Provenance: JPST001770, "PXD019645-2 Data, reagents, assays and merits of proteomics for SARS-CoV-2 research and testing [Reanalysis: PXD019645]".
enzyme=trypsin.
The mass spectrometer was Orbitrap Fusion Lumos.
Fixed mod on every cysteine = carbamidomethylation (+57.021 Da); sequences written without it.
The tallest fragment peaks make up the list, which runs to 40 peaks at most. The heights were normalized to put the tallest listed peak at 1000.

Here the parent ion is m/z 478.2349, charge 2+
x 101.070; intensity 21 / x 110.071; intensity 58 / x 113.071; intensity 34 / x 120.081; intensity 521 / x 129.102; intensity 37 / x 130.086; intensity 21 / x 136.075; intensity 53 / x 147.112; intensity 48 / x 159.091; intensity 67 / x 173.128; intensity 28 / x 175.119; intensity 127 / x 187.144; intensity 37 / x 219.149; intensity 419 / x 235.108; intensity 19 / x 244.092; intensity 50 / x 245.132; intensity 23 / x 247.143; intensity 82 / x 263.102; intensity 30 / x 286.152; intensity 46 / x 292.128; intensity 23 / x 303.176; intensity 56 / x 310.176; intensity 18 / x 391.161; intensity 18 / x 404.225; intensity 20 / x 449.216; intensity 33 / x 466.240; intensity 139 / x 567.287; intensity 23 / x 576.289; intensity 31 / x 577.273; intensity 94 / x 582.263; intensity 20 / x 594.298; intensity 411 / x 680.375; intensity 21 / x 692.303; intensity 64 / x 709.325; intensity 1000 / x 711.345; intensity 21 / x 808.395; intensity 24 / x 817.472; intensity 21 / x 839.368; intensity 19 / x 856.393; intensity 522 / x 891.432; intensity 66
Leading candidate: VFDQYQR - confident
PTMs: none | Formula: C43H62N12O13 | Calculated monoisotopic mass: 954.4559 Da | Backbone bonds with an ion: 6 of 6 | Observed mass: 954.455 Da
Marked peaks:
- y5, 709.325
- y6, 856.393
- Imm-F, 120.081
- a2, 219.149
- y4, 594.298
- y3, 466.240
- y1, 175.119
- y4-NH3, 577.273
- b2, 247.143
- y5-NH3, 692.303
- y2, 303.176
- Imm-Y, 136.075
- internal-DQ, 244.092
- y2-NH3, 286.152
- y3-NH3, 449.216
- y4-H2O, 576.289
- internal-FD, 263.102
- internal-QY, 292.128
- Imm-Q, 101.070
- internal-FD-CO, 235.108
- y6-NH3, 839.368
- internal-FDQ, 391.161